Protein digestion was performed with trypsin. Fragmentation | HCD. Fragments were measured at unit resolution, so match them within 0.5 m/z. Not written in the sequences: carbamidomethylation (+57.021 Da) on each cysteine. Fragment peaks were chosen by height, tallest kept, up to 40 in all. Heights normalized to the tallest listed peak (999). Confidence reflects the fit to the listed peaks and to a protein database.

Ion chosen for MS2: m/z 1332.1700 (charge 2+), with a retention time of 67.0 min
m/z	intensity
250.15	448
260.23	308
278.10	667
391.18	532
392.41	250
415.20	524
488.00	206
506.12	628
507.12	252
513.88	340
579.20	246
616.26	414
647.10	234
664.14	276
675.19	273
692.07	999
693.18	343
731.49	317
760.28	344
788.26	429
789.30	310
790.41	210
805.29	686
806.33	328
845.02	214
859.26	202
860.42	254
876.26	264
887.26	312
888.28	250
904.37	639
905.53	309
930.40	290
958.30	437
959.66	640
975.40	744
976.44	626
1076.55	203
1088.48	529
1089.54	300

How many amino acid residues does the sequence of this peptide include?
Length: 22 residues.

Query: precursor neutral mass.
The expression (m/z − 1.00728) × 2 evaluates to 2662.325 Da.

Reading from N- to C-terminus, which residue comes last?
Lysine, K.

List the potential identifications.
1. NYIDWLVALPWTDETDDKLDLK [0.99]

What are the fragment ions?
| m/z | ion |
|---|---|
| 260.23 | y2 +LK |
| 616.26 | y5 +KLD |
| 731.49 | y6 +D |
| 1076.55 | y9 +ETD |
| 647.10 | y11(2+) +TD |
| 845.02 | y14(2+) +LPW |
| 278.10 | b2 +NY |
| 391.18 | b3 +I |
| 506.12 | b4 +D |
| 692.07 | b5 +W |
| 805.29 | b6 +L |
| 904.37 | b7 +V |
| 975.40 | b8 +A |
| 1088.48 | b9 +L |
| 675.19 | b5-NH3 |
| 887.26 | b7-NH3 |
| 958.30 | b8-NH3 |
| 250.15 | a2 |
| 664.14 | a5 |
| 876.26 | a7 |
| 488.00 | b4-H2O or y4 |
| 788.26 | y13(2+) or b6-NH3 |
| 930.40 | y8-NH3 or y16(2+) |
| 507.12 | b4 isotope |
| 693.18 | b5 isotope |
| 806.33 | b6 isotope |
| 905.53 | b7 isotope |
| 1089.54 | b9 isotope |

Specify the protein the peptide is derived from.
Lon protease 1 (lon1, P37945), residues 291 to 312.

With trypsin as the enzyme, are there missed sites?
Yes, 1: after K18.